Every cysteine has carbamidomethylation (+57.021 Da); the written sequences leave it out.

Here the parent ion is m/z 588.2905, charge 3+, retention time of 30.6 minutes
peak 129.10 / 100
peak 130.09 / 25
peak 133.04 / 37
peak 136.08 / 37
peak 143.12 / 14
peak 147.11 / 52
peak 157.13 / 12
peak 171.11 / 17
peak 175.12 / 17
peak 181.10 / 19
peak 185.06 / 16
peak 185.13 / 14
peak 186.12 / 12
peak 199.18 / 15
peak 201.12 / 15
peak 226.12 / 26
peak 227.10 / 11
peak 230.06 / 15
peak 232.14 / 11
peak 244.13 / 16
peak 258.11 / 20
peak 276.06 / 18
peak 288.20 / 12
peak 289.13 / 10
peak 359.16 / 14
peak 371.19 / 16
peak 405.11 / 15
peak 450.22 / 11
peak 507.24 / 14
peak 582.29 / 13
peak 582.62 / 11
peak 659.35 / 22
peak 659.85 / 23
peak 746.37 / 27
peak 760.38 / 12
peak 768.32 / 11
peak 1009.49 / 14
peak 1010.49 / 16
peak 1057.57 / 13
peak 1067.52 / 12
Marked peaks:
129.10	y1-H2O+
130.09	y1-NH3+
136.08	imm(Y)
147.11	y1+
226.12	b2-H2O+
227.10	b2-NH3+
244.13	b2+
359.16	b3+
582.29	precursor-H2O+++
582.62	precursor-NH3+++
659.35	y12++
659.85	y12++ iso1
760.38	y14++
1057.57	y10+
Proposed peptide: DKDSPYSGQTHTISVK (prob. 90%)
Modified residues: none | Chemical formula: C75H119N21O28 | Calculated mass: 1761.8533 Da | Explained intensity: 48% | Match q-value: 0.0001 | Protein: Ubiquitin-conjugating enzyme E2-17 kDa (GL50803_003978, A8B939) | Location: 45-60 | Taxon: Giardia intestinalis | Measured neutral mass: 1761.850 Da

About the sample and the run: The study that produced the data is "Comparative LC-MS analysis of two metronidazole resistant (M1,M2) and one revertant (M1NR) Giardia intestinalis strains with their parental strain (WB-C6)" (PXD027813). Taxonomy: Giardia lamblia ATCC 50803. For digestion, trypsin was used. Which instrument and fragmentation? Q Exactive Plus and HCD.